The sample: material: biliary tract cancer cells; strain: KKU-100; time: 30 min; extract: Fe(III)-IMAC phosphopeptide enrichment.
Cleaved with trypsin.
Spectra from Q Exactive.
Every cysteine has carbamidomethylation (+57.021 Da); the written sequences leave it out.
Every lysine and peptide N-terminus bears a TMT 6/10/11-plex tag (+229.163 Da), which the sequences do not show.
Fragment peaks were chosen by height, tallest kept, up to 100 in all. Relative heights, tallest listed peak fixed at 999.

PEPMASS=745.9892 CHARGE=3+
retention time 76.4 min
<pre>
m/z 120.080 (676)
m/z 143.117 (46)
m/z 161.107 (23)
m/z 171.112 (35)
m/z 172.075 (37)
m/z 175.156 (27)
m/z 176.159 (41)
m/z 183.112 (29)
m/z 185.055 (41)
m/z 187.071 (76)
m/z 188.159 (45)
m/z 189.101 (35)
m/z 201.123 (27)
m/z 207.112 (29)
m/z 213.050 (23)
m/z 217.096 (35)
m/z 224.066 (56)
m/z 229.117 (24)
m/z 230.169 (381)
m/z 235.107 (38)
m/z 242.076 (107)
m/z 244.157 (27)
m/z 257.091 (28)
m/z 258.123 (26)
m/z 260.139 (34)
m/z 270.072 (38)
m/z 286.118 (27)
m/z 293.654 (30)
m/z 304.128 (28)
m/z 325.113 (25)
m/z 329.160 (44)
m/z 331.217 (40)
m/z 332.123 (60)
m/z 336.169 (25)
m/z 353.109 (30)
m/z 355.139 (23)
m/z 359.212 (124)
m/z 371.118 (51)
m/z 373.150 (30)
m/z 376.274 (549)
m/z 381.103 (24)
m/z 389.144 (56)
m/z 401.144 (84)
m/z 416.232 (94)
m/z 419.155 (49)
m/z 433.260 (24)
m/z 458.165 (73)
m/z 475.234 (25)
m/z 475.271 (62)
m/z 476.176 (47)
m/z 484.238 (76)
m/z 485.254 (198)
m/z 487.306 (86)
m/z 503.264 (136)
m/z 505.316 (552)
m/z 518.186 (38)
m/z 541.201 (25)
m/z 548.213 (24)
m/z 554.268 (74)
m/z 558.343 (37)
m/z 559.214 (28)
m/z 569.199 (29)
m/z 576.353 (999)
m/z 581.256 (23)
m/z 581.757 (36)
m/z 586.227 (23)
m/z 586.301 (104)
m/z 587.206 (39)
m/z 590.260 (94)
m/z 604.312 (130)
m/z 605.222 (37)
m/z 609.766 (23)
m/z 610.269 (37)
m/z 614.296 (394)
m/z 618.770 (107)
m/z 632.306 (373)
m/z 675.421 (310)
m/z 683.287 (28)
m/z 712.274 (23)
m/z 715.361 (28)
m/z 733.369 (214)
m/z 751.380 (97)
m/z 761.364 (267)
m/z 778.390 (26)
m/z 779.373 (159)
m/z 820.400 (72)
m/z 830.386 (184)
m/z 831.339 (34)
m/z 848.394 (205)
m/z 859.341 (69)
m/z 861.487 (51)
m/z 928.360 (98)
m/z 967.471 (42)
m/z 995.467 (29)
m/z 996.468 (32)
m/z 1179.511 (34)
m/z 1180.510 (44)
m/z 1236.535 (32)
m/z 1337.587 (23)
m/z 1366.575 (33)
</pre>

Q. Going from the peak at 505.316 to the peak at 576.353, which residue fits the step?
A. The peaks are 71.037 apart, matching alanine (A) with residue mass 71.037.

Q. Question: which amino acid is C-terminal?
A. Lysine (K).

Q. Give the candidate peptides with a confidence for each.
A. EGSEFS[Phospho]FS[Phospho]DGEVAEK, probability 0.95

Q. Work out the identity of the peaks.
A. y3 = 576.353; imm F = 120.080; y2 = 505.316; y1 = 376.274; b4-18 = 614.296; whole tag = 230.169; b4 = 632.306; y4 = 675.421; b5-18 = 761.364; b6-98 = 848.394; b3-18 = 485.254; b5 = 779.373; b3 = 503.264; a4 = 604.312; b1 = 359.212; b6-18 = 928.360; a5 = 751.380; b2 = 416.232; y2-18 = 487.306; internal-GE = 187.071; a3 = 475.271; y6 = 861.487; internal-VA-28 = 143.117; a1 = 331.217; y3-18 = 558.343; internal-VA = 171.112; b7-98 isotope = 996.468; b7-98 = 995.467; y2-18^2 = 244.157; internal-EV-28 = 201.123; internal-EV = 229.117

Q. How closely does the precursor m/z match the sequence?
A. The m/z should be 745.9882 in theory, so the error is +1.4 ppm.

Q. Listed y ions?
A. y1, y2, y3, y4 and y6.

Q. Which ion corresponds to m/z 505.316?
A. m/z 505.316 represents y2, namely the last 2 residues (EK), charge 1+.

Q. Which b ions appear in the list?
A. b1, b2, b3, b4 and b5.